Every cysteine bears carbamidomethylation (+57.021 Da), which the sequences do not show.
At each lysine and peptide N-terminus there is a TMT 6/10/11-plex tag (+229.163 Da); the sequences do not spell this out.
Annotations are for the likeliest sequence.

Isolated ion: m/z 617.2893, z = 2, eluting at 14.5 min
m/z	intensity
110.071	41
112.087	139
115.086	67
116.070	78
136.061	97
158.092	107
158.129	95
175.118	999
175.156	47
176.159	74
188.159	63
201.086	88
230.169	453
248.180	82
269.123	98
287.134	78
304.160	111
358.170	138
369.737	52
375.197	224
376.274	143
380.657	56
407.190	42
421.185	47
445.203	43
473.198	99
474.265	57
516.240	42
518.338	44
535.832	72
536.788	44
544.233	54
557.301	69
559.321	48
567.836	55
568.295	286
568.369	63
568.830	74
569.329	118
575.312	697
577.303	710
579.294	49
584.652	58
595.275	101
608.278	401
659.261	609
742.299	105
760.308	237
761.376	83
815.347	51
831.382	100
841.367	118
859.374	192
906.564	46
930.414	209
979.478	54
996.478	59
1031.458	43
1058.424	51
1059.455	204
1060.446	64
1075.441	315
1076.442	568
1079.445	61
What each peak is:
175.118 y1 +R
304.160 y2 +E
375.197 y3 +A
474.265 y4 +V
575.312 y5 +T
761.376 y7 +AD
473.198 b1 +Y[Phospho]
544.233 b2 +A
659.261 b3 +D
760.308 b4 +T
859.374 b5 +V
930.414 b6 +A
1059.455 b7 +E
158.092 y1-NH3
287.134 y2-NH3
358.170 y3-NH3
557.301 y5-H2O
742.299 b4-H2O
841.367 b5-H2O
445.203 a1
516.240 a2
831.382 a5
1031.458 a7
568.295 p-H3PO4^2
608.278 p-H2O^2
201.086 internal AE
112.087 imm. R-NH3
230.169 intact tag
Assignment: Y[Phospho]ADTVAER
Match probability: 99%
Error: -0.1 ppm
Bonds covered: 7 of 7
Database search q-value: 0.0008
Protein match: Uncharacterized protein CA_C3713 (CA_C3713, P34159)
Residues: 79-86
Observed mass: 1232.564 Da
Stretches of unproven order: none

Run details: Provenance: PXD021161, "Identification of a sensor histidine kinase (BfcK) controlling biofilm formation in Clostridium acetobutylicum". The sample was obtained from Clostridium acetobutylicum. The sample was digested using trypsin. For these measurements the instrument was Q Exactive and fragmentation was done by HCD.